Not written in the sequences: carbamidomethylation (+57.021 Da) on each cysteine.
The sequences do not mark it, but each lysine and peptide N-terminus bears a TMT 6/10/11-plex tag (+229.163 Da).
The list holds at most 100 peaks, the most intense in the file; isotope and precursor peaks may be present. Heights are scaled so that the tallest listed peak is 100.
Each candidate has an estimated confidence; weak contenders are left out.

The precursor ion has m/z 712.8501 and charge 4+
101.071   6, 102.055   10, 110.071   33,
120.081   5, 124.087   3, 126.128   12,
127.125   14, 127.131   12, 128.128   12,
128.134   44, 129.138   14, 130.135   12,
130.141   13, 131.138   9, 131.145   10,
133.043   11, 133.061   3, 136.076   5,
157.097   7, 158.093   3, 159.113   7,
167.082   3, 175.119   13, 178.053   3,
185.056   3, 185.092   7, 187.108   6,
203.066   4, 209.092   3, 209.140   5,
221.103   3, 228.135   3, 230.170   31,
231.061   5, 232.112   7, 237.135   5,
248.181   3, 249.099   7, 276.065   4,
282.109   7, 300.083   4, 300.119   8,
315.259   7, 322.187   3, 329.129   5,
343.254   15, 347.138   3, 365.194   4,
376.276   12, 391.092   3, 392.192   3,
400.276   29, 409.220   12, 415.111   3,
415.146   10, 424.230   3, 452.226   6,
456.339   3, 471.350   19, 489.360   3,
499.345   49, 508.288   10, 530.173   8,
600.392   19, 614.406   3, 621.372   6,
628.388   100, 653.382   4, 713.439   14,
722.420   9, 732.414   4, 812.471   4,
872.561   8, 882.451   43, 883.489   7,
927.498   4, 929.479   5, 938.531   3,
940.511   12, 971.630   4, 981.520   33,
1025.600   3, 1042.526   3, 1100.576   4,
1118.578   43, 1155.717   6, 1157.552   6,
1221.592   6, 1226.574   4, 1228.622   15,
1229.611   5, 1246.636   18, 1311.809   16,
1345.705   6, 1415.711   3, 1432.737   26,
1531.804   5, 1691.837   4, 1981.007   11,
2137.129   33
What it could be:
  LGVEPSDDDCVSVQHVCTIVSFR (0.99)
Modified residues: only the fixed ones; Mass error: -0.7 ppm; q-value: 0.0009; Source protein: Hexokinase-1 (HK1, P19367); Location: 359-381; Protein's organism: Homo sapiens; Precursor neutral mass: 2847.371 Da; Order not shown by the fragments: P5-S6
Fragment assignments:
* 175.119 = y1
* 322.187 = y2
* 409.220 = y3
* 508.288 = y4
* 621.372 = y5
* 722.420 = y6
* 882.451 = y7
* 981.520 = y8
* 1118.578 = y9
* 1246.636 = y10
* 1345.705 = y11
* 1432.737 = y12
* 1531.804 = y13
* 1691.837 = y14
* 343.254 = b1
* 400.276 = b2
* 499.345 = b3
* 628.388 = b4
* 812.471 = b6
* 927.498 = b7
* 1042.526 = b8
* 1157.552 = b9
* 158.093 = y1-NH3
* 392.192 = y3-NH3
* 1100.576 = y9-H2O
* 1228.622 = y10-H2O
* 1229.611 = y10-NH3
* 1415.711 = y12-NH3
* 315.259 = a1
* 471.350 = a3
* 600.392 = a4
* 157.097 = internal GV
* 159.113 = internal VS-CO
* 167.082 = internal PS-H2O
* 185.056 = internal SD-H2O
* 185.092 = internal PS
* 187.108 = internal VS
* 203.066 = internal SD
* 209.140 = internal HV-CO
* 228.135 = internal VQ
* 231.061 = internal DD
* 237.135 = internal HV
* 276.065 = internal DC
* 282.109 = internal PSD-H2O
* 300.119 = internal PSD
* 329.129 = internal CVS-H2O
* 347.138 = internal CVS
* 365.194 = internal VQH
* 391.092 = internal DDC
* 415.146 = internal PSDD
* 452.226 = internal SVQH
* 530.173 = internal PSDDD
* 101.071 = immonium Q
* 102.055 = immonium E
* 110.071 = immonium H
* 120.081 = immonium F
* 133.043 = immonium C(cam)
* 230.170 = tag ion
* 126.128 = tag reporter
* 127.125 = tag reporter
* 127.131 = tag reporter
* 128.128 = tag reporter
* 128.134 = tag reporter
* 129.138 = tag reporter
* 130.135 = tag reporter
* 130.141 = tag reporter
* 131.138 = tag reporter
* 131.145 = tag reporter

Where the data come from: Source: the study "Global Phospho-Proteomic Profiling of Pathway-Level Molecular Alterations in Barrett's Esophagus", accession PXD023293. Biological source: Homo sapiens. Sample conditions: material: esophageal biopsy; multiplexed: Barrett's esophagus, paired adjacent normal and non-Barrett's control biopsies. Protease: trypsin. MS/MS acquired on Q Exactive HF-X. Fragment peaks have been charge-reduced to 1+ wherever their charge could be determined.